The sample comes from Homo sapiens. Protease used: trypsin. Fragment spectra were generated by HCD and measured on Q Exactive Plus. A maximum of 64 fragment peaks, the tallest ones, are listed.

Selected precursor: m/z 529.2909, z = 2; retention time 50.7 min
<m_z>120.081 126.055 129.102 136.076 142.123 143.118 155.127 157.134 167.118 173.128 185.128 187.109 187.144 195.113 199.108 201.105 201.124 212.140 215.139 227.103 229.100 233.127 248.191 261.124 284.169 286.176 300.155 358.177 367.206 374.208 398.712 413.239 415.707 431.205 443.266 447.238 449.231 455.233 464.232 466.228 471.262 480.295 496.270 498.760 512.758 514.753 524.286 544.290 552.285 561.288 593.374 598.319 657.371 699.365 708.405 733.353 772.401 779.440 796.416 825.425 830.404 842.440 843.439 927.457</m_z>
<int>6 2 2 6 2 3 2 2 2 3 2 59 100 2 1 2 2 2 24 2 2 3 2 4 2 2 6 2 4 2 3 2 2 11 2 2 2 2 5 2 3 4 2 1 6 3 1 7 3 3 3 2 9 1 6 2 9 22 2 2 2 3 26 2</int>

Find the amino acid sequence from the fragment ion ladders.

The precursor has m/z 529.2909 and charge 2+, which gives a neutral mass of 1056.567 Da.

y series (read from the C-terminus; start 19.018, water plus a proton):
y1 155.127: +136.109 = K(+8.01)
y2 284.169: +129.042 = E
y3 431.205: +147.036 = M(+15.99)
y4 544.290: +113.085 = L/I
y5 657.371: +113.081 = L/I
y6 772.401: +115.030 = D
y7 843.439: +71.038 = A
Subtract the last y ion from the whole peptide (MH+): 214.14 = a gap that could be L/I + T

Beginning at a proton (1.007), read the b ions from the N-terminus:
b2 215.139: +214.132 = a gap that could be L/I + T
b3 286.176: +71.037 = A

From these steps alone: <214.132>ADLLM[+15.9949]EK[+8.0142]. L stands for leucine or isoleucine, which have the same mass.

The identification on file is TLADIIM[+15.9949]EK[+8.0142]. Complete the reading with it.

214.132 Da is TL, whose residues add up to 214.132.
The peptide's calculated mass is 1056.562 Da.

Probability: 99%
Annotated peaks: 155.127 = y1, 284.169 = y2, 431.205 = y3, 544.290 = y4, 657.371 = y5, 772.401 = y6, 843.439 = y7, 215.139 = b2, 286.176 = b3, 367.206 = y3-CH4SO, 593.374 = y5-CH4SO, 708.405 = y6-CH4SO, 779.440 = y7-CH4SO, 825.425 = y7-H2O, 496.270 = b5-H2O, 187.144 = a2, 157.134 = int LA-CO, 185.128 = int LA, 300.155 = int LAD, 374.208 = int IIM[+15.9949], 413.239 = int LADI